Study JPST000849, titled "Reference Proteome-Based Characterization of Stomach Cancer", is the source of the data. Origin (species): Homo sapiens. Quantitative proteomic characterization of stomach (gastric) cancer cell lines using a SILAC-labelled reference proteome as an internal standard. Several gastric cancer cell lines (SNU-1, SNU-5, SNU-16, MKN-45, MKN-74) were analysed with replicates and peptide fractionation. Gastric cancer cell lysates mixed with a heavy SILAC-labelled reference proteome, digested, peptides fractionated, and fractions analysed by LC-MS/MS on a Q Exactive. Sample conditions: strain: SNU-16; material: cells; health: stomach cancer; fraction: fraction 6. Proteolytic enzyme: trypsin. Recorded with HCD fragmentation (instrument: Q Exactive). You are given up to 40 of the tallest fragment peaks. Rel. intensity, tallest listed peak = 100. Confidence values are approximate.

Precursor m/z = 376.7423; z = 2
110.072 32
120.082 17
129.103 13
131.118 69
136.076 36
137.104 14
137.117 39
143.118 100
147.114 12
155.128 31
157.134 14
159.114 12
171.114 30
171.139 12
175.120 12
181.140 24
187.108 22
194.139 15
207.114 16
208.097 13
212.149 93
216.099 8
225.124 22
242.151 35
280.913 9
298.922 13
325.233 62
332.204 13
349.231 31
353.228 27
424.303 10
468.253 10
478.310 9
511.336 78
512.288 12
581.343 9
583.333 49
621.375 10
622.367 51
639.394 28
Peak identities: y1-H2O 137.117, y1 155.128, y2-H2O 194.139, y2 212.149, b2-NH3 225.124, b2 242.151, y3 325.233, y4 424.303, y5 511.336, y6-NH3 622.367, y6 639.394
Likeliest peptide: LQSVLGK(+8.01)
Reliability: firm
Runners-up: nothing close
Elemental formula: C27[13C]6H61N7[15N]2O10
Protein match: Dynactin subunit 2 (DCTN2, Q13561)
Protein positions: 283-289
Taxon: Homo sapiens
Neutral mass: 751.470 Da
Residues whose order the peaks leave open: none